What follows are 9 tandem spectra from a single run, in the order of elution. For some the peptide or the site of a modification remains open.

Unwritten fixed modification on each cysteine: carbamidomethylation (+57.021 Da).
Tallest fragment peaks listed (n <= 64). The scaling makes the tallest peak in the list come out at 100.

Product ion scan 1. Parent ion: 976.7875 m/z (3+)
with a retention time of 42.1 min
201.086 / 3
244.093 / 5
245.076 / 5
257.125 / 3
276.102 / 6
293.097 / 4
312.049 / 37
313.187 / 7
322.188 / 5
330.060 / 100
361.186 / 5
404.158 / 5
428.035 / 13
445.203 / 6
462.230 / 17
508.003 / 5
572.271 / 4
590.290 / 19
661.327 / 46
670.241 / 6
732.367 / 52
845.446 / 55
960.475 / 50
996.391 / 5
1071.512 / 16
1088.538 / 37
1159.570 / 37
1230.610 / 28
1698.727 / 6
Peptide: LAQM(ox)QQLSHQSDDEAAAQDLAAQTGER [highly likely]
Modifications: oxidation on M4
Molecular formula: C117H190N38O48S
Monoisotopic mass: 2927.3315 Da
Precursor error: +3.1 ppm
Share of listed intensity explained: 70%
Protein: Protein translocase subunit SecA (secA, A6T4P1)
Peak identities:
y8 845.446
y7 732.367
y9 960.475
y6 661.327
y11 1159.570
y10 1088.538
y12 1230.610
y5 590.290
y4 462.230
y10-NH3 1071.512
b3 313.187
internal QM(ox) 276.102
y4-NH3 445.203
b15 1698.727
internal QD 244.093
internal QM(ox)Q 404.158
y3 361.186
internal DE 245.076
y5-H2O 572.271
internal QQ 257.125
internal EA 201.086

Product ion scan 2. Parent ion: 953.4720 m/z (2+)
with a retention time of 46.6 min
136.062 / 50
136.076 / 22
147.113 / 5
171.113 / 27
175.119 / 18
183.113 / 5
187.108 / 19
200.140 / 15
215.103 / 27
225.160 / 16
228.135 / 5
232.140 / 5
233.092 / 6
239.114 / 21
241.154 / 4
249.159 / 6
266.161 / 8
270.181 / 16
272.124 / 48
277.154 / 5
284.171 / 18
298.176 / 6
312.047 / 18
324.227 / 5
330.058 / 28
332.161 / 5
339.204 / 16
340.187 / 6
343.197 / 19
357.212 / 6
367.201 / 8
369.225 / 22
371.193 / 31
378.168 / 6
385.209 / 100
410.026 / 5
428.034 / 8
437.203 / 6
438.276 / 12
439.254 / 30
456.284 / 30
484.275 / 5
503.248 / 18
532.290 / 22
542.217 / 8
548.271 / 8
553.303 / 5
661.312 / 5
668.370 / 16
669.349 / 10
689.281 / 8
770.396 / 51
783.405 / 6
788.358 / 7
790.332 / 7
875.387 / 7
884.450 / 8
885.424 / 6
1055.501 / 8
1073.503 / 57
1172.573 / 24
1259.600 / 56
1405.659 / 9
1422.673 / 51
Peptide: LGVDVYSVSTDTHFTHK [almost certain]
Modifications: none
Molecular formula: C85H128N22O28
Monoisotopic mass: 1904.9268 Da
Precursor error: +1.4 ppm
Share of listed intensity explained: 63%
Protein: Alkyl hydroperoxide reductase C (ahpC, A0A7X1HSQ3)
Peak identities:
b4 385.209
y9 1073.503
y11 1259.600
y12 1422.673
y6 770.396
internal GVD 272.124
internal GVDV 371.193
a5 456.284
b2 171.113
internal VD 215.103
y10 1172.573
y4 532.290
Imm-Y 136.076
internal TH 239.114
internal SV 187.108
y2 284.171
b3 270.181
y5 669.349
y12-NH3 1405.659
b4-H2O 367.201
y9-H2O 1055.501
y2-H2O 266.161
y7 885.424
internal YSVS 437.203
a4 357.212
internal DVY 378.168
y1 147.113
b5 484.275

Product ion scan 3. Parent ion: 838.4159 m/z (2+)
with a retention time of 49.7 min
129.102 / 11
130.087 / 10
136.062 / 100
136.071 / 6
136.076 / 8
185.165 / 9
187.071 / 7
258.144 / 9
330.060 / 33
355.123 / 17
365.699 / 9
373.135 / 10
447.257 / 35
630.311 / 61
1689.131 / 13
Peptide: EGADVAINYLPEEQK [about even]
Peak identities:
y5 630.311
b4-H2O 355.123
y1-H2O 129.102
b4 373.135
y1-NH3 130.087
y2-NH3 258.144
Imm-Y 136.076
b2 187.071

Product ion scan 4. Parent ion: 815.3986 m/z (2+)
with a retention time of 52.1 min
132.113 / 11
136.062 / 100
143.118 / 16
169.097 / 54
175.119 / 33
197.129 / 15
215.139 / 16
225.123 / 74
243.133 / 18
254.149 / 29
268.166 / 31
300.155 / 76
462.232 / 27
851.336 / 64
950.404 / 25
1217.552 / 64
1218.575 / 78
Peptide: ELGIPAVVGCGDATDR [highly likely]
Modifications: only the fixed ones
Molecular formula: C67H112N20O25S
Monoisotopic mass: 1628.7828 Da
Precursor error: -0.1 ppm
Share of listed intensity explained: 66%
Peak identities:
b3 300.155
b2-H2O 225.123
y12 1217.552
y8 851.336
internal PA 169.097
y1 175.119
internal GIP 268.166
y4 462.232
y9 950.404
b2 243.133
a2 215.139

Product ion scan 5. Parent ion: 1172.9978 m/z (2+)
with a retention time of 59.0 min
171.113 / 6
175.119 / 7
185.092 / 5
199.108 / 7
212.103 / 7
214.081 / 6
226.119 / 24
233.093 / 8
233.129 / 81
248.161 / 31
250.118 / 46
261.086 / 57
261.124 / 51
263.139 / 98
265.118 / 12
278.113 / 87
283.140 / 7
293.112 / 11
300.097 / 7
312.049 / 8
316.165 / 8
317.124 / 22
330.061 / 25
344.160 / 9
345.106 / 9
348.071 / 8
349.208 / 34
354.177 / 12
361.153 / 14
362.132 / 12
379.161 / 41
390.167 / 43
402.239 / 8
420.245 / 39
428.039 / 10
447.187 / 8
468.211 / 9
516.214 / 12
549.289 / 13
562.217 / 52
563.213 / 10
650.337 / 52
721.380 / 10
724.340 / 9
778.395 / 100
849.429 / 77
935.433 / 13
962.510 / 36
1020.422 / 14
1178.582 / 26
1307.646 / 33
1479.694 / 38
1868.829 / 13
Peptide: NYTPYEGDES(ph)FLAGATEATTK [almost certain]
Modifications: phosphorylation on S10
Molecular formula: C99H146N23O41P
Monoisotopic mass: 2343.9784 Da
Precursor error: +1.1 ppm
Share of listed intensity explained: 72%
Peak identities:
y8 778.395
b2 278.113
internal PY-CO 233.129
y9 849.429
b2-NH3 261.086
internal PYEGD 562.217
y6 650.337
internal PY 261.124
a2 250.118
internal PYE 390.167
b3 379.161
y4 420.245
y15-H3PO4 1479.694
y10 962.510
y3 349.208
y13-H3PO4 1307.646
y2 248.161
b3-H2O 361.153
y5 549.289
b3-NH3 362.132
internal YT 265.118
internal YE 293.112
y7 721.380
internal PYEG 447.187
y4-H2O 402.239
internal TP 199.108
internal TP-CO 171.113

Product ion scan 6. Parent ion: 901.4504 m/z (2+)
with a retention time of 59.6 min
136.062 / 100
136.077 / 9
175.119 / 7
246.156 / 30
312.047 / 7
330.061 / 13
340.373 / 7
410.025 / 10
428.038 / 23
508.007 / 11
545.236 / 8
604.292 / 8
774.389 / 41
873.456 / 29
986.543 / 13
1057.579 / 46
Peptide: EAPSM(ox)NVALVGLGWDAR [highly likely]
Modifications: oxidation on M5
Molecular formula: C78H124N22O25S
Monoisotopic mass: 1800.8829 Da
Precursor error: +1.9 ppm
Share of listed intensity explained: 48%
Peak identities:
y10 1057.579
y7 774.389
y2 246.156
y8 873.456
y9 986.543
internal PSM(ox)NV 545.236
y1 175.119

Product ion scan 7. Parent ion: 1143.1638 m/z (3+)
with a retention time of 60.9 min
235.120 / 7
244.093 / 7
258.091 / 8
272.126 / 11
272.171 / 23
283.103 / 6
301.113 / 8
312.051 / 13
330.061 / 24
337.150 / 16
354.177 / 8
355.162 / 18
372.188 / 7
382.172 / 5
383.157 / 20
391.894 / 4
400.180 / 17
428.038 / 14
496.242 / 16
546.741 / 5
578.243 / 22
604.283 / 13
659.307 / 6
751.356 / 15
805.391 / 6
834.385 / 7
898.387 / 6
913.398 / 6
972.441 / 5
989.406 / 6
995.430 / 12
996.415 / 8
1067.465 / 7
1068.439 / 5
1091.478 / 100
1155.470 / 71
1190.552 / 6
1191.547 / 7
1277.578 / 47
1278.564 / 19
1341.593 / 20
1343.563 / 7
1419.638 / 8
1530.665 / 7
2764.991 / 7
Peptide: QDGVIYFPHTTSCGTAT(ph)AVSVPCM(ox)FSNMPR [less likely] / QDGVIYFPHTTS(ph)CGTATAVSVPCM(ox)FSNMPR [less likely] / QDGVIYFPHTTSCGT(ph)ATAVSVPCM(ox)FSNMPR [less likely] / QDGVIYFPHT(ph)TSCGTATAVSVPCM(ox)FSNMPR [less likely]
Positional isomers that this scan does not fully resolve.
Peak identities (top candidate):
y9-CH4SO 1091.478
y9 1155.470
y11-CH4SO 1277.578
y2 272.171
y9^2 578.243
b4-NH3 383.157
y11 1341.593
b4 400.180
b5-NH3 496.242
y6 751.356
y5 604.283
b3 301.113
b2 244.093
a4 372.188
y7-CH4SO 834.385
y7 898.387
b6-NH3 659.307
b3-H2O 283.103
b7-H2O 805.391
b4-H2O 382.172

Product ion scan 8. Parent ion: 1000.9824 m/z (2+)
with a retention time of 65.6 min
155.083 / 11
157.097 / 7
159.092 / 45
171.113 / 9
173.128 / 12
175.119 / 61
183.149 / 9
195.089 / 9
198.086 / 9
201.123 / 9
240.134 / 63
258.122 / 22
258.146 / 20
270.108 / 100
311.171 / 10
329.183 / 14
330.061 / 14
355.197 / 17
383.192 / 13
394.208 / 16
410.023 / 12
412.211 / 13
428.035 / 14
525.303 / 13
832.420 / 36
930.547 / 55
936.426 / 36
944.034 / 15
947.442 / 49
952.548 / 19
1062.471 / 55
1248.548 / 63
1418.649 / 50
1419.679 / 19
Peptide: ISPGDLGLWDDETENALR [highly likely]
Modifications: none
Molecular formula: C86H133N23O32
Monoisotopic mass: 1999.9487 Da
Precursor error: +0.8 ppm
Share of listed intensity explained: 58%
Peak identities:
internal PGD 270.108
y10 1248.548
y1 175.119
y9 1062.471
y12 1418.649
y8 947.442
Imm-W 159.092
y7 832.420
b4 355.197
internal PGDL 383.192
a2 173.128
internal PG 155.083
internal LG 171.113
b2 201.123

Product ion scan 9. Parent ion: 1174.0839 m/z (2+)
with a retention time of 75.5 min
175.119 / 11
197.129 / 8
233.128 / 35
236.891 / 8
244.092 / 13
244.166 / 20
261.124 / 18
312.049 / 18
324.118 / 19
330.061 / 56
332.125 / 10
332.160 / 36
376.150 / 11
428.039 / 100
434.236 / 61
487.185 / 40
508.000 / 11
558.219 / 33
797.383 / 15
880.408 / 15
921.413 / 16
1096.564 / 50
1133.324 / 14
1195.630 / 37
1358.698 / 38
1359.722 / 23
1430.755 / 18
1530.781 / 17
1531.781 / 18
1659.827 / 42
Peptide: QDPYALETAYVSVITFDSTAR [highly likely]
Modifications: none
Molecular formula: C105H159N25O36
Monoisotopic mass: 2346.1380 Da
Precursor error: +6.5 ppm
Share of listed intensity explained: 61%
Peak identities:
y4 434.236
y10 1096.564
y15 1659.827
b4-NH3 487.185
y12 1358.698
y11 1195.630
internal PYA 332.160
internal PY-CO 233.128
b5-NH3 558.219
b3-NH3 324.118
internal PY 261.124
y14 iso1 1531.781
y14 1530.781
y7 797.383
b2 244.092
internal DPY 376.150
y1 175.119

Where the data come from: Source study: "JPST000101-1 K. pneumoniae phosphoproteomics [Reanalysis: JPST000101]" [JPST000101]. The sample was taken from Klebsiella pneumoniae. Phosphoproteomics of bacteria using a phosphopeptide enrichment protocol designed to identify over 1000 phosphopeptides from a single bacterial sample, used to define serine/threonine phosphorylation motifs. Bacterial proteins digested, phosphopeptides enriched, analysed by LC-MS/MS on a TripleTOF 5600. enzyme=trypsin. Acquired on TripleTOF 5600.